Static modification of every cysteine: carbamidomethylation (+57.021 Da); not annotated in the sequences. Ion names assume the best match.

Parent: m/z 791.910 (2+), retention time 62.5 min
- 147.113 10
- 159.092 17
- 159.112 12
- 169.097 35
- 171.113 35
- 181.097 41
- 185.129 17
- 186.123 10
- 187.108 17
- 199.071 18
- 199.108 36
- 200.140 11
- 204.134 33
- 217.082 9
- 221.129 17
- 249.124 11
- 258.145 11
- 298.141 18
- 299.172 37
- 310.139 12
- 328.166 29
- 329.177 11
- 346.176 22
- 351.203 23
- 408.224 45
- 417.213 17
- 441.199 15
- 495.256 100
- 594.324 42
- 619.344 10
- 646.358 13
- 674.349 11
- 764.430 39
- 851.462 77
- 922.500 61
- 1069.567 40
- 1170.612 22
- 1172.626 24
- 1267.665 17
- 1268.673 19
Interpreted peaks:
ion	m/z
y1	147.113
y2	204.134
y3	351.203
y4	408.224
y5	495.256
y6	594.324
y8	764.430
y9	851.462
y10	922.500
y11	1069.567
y12	1170.612
y13	1267.665
b2	187.108
y2-H2O	186.123
b2-H2O	169.097
b3-H2O	298.141
a2	159.112
internal GL	171.113
internal PT-H2O	181.097
internal SE-H2O	199.071
internal PT	199.108
internal SE	217.082
internal TF-CO	221.129
internal TF	249.124
internal SGL	258.145
internal PTF-H2O	328.166
internal PTF	346.176
internal PTFA	417.213
y13 isotope	1268.673
Matches: {"VSEPTFASGLVSGFGK": "confident, 99%"}
Theoretical neutral mass: 1581.8039 Da; Intensity explained: 83%; Bonds covered: 13 of 15; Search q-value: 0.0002; Protein: Mitochondrial phosphate carrier protein (MMYC01_208974, A0A175VVD3); Protein positions: 155-170; Taxon: Madurella mycetomatis; Precursor neutral mass: 1581.805 Da; Residues whose order the peaks leave open: V1-S2, G9-L10

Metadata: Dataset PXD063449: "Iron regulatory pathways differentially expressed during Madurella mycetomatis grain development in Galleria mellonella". Organism of origin: Madurella mycetomatis. The sample: strain: MM55; material: mycelia; treatment: iron limitation; time: 7 days; medium: iron-deplete yeast nitrogen base with glucose and glutamine, pH 6.5; extract: SDS lysate, FASP tryptic digest. The enzyme used for digestion was trypsin. Instrument: Q Exactive (fragmentation by HCD).